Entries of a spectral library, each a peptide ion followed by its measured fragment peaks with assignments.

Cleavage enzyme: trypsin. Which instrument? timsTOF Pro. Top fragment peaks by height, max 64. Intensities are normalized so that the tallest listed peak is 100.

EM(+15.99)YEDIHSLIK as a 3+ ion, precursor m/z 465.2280
251.111 15
259.076 24 b2-18
294.121 24
299.188 23 y5^2
302.189 17
314.666 17
316.121 17
326.147 19
330.139 14
355.198 15
355.728 42 y6^2
366.177 25 int. DIH
370.168 20
391.670 21
408.145 27
409.136 15
410.203 17
415.181 40
419.670 18
426.675 30
432.222 21
436.222 20
437.058 19
444.234 16
445.178 52
445.228 18
447.190 18
452.271 16
459.179 28
460.312 60 y4
461.195 16
462.188 16
468.232 21
473.171 15
474.268 44
501.780 16
526.736 35
541.295 16
549.281 25
559.302 16 y9^2
560.275 20
564.242 32
564.349 36
576.231 21
580.355 16
592.230 19
597.370 100 y5
598.331 17
618.274 19
638.299 16
658.283 16
662.606 21
678.329 20
695.332 29
783.389 16
793.401 15
825.480 20 y7
840.386 15
841.482 23
887.384 23
911.395 40
937.516 22
939.381 85
954.516 36 y8
Reliability: 99%

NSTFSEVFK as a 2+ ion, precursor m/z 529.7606
247.120 8
267.110 11
268.092 10
268.100 7
276.175 4
285.121 5 b3-18
294.170 7
294.182 33 y2
303.132 6 b3
312.159 6
318.144 5 int. STF-18
332.127 7
336.158 10 int. STF
346.142 10
350.136 37
374.137 4
387.184 4
403.162 14
407.267 16
409.269 5
415.164 10
420.214 7 y7-18^2
425.254 8
433.169 12 b4-17
451.178 30
463.220 7 int. FSEV
463.231 5
464.237 7
477.732 9
486.172 6
488.724 5
497.723 6
503.739 5
505.253 4
511.232 8
520.194 4 b5-17
522.288 28 y4
524.319 6
536.266 6
538.218 6
546.249 9
549.203 5
571.210 5
589.231 8
591.311 7 y5-18
601.399 6
609.322 100 y5
610.287 6
618.208 6
633.291 8
651.295 4
655.363 10
673.284 5
756.387 65 y6
756.426 6
757.405 25
797.395 6
823.397 4
857.441 36 y7
869.444 10
908.444 5
944.479 7 y8
954.458 25
995.502 10
Reliability: 99%

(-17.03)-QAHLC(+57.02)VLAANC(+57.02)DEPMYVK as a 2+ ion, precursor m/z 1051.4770
276.066 1
320.133 6 b3
320.153 1
393.149 1
405.219 2
406.231 2
409.247 1 y3
433.221 10 b4
434.232 1
434.827 1
532.180 1
593.247 3 b5
594.247 5
596.247 2
611.279 1 b11^2
611.298 1
637.337 5 y5
692.322 16 b6
700.386 1
713.366 1
733.817 2
766.385 2 y6
777.390 2
777.419 1
805.398 2 b7
806.407 4
851.474 1
856.340 1
876.437 8 b8
877.469 2
882.410 1
890.925 1
919.479 1
928.888 2 b16^2
948.484 2
997.461 1
1024.468 1
1041.437 1 y8
1053.445 2
1053.522 1
1151.465 2
1226.529 2 y10
1227.512 2
1298.539 1
1299.564 1
1410.648 1 y12
1919.857 5 y16
2101.942 100 precursor
2102.578 2
2103.418 1
Reliability: 99%

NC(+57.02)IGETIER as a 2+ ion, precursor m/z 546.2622
234.136 2
235.111 2
246.128 5
247.088 4 a2
247.099 2
275.082 10 b2
279.146 2
280.132 2
288.116 1
288.125 2
288.203 2
297.157 2
304.163 4 y2
312.105 4
312.188 5
343.140 3
357.250 2
360.712 2
371.143 3 b3-17
373.210 2
383.194 2
385.251 1
385.268 2
388.167 3 b3
400.217 2 y3-17
406.658 1
416.235 2
416.734 2
417.249 4 y3
438.191 2
488.204 1
496.277 2
499.227 2
500.284 2 y4-18
518.296 17 y4
522.308 3
529.736 2
537.390 1
617.344 5
617.366 2
629.320 4
647.342 13 y5
648.861 2
658.349 8
660.333 2
669.318 2
686.347 9 y6-18
704.354 100 y6
704.388 3
720.418 2
799.432 2 y7-18
803.432 2
817.441 36 y7
817.467 6
827.430 2
833.393 3
896.445 3
918.466 2
959.452 2
966.456 2
977.487 2 y8
987.461 8
991.479 2
1073.519 5
Reliability: 99%

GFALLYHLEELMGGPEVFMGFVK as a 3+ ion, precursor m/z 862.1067
246.181 8 y2
251.129 5
276.137 7 b3
284.122 5 int. GPE
313.147 5
316.154 7
317.152 6
345.210 5
371.103 5
372.174 6
430.241 5
435.748 5
451.282 7
519.771 5
527.301 6 int. LLYH
545.269 6
550.167 7
555.782 47 y10^2
555.804 5
556.292 15
575.283 6
587.801 8
600.302 7
612.331 6
622.323 6
625.281 5
651.339 6
665.343 6
672.843 7
697.356 5 y13-18^2
711.358 8 y6-17
728.381 15 y6
729.375 16
753.946 6
766.387 5 b14^2
766.919 5
767.719 5
785.380 6
792.740 11
802.428 5 b7
814.850 6
851.131 5
866.934 5
872.495 6
874.439 5
915.974 7
926.474 5
942.364 7
956.515 5
960.485 5 y17^2
961.463 5
1030.555 7
1044.517 8
1044.556 8 b9
1053.546 100 y9
1074.854 5
1098.544 7 y19^2
1104.513 6
1167.590 30 y11
1169.561 5
1169.611 6
1173.600 9 b10
1173.640 5
1286.677 7 b11
Reliability: 99%